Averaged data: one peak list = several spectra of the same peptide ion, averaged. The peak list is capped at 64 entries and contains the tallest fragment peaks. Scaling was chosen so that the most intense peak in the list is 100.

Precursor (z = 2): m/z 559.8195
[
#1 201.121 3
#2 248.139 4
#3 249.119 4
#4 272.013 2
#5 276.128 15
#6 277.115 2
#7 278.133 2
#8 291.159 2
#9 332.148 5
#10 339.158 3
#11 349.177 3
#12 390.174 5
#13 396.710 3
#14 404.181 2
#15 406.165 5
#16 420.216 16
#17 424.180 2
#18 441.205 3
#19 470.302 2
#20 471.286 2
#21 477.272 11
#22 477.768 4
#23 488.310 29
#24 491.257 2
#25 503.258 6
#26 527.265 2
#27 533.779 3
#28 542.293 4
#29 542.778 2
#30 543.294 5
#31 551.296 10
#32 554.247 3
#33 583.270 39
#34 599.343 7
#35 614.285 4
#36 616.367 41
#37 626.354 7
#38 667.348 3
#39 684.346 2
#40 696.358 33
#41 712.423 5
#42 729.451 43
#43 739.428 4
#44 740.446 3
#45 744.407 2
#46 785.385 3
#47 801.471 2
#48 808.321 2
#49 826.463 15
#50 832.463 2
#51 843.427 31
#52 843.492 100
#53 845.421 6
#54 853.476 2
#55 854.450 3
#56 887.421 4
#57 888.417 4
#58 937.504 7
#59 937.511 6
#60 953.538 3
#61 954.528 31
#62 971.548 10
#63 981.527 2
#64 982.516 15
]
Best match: FQNLQSLIR
Probability correct: 99%
Modifications: none; Formula: C50H83N15O14; Backbone bonds with an ion: 5 of 8; Order not fixed by the main ion series: S6-R9
Annotated peaks:
| m/z | ion |
|---|---|
| 488.310 | y4 |
| 616.367 | y5 |
| 729.451 | y6 |
| 843.492 | y7 |
| 971.548 | y8 |
| 276.128 | b2 |
| 390.174 | b3 |
| 503.258 | b4 |
| 470.302 | y4-H2O |
| 471.286 | y4-NH3 |
| 599.343 | y5-NH3 |
| 712.423 | y6-NH3 |
| 826.463 | y7-NH3 |
| 953.538 | y8-H2O |
| 954.528 | y8-NH3 |
| 477.272 | y8-H2O 2+ |
| 477.768 | y8-NH3 2+ |
| 614.285 | b5-NH3 |
| 248.139 | a2 |
| 551.296 | precursor-NH3 2+ |
| 201.121 | int(SL) |

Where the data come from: Source organism: Zea mays. Fragmentation technique: CID.